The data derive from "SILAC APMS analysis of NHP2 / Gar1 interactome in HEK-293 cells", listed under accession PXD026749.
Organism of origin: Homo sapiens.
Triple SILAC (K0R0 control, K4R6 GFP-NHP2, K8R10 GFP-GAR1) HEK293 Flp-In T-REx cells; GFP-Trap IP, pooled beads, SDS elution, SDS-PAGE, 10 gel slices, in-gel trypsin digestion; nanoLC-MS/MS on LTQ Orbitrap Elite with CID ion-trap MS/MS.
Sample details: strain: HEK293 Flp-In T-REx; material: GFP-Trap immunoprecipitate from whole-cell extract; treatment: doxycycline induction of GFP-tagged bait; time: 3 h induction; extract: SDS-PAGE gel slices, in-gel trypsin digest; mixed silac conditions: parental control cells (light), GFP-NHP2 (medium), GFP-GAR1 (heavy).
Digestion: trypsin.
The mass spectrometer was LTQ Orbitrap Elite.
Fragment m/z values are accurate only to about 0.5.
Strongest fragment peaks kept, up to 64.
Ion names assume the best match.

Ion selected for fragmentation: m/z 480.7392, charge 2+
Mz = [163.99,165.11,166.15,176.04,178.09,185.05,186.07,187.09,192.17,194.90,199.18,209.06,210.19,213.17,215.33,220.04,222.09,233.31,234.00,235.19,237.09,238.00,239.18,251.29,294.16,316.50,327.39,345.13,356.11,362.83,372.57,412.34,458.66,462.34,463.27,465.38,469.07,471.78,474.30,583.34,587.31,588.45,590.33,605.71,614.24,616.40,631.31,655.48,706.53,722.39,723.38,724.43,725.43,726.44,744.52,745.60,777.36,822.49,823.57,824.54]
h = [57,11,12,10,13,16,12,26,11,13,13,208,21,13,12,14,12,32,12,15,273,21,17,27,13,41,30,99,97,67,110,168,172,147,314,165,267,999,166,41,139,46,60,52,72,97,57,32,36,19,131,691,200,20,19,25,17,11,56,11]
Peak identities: 345.13 is y2+ +C[Carbamidomethyl]R[Label:13C(6)15N(4)]; 474.30 is y3+ +E; 587.31 is y4+ +L; 724.43 is y5+ +H; 362.83 is y5++; 823.57 is y6+ +V; 412.34 is y6++; 237.09 is b2+ +HV; 616.40 is b5+ +HLE; 706.53 is y5-H2O+; 356.11 is b3-H2O+; 209.06 is a2+; 471.78 is parent-H2O++; 725.43 is y5+ M+1; 824.54 is y6+ M+1
Candidates, best first:
1) HVHLEC[Carbamidomethyl]R[Label:13C(6)15N(4)] (99%)
Modified residues: carbamidomethylation on C6 and a heavy SILAC label on R7; Molecular formula: C33[13C]6H63N11[15N]4O11S; Error: +0.4 ppm; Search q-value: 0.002; Organism: Homo sapiens; Order taken from the database: C6-R7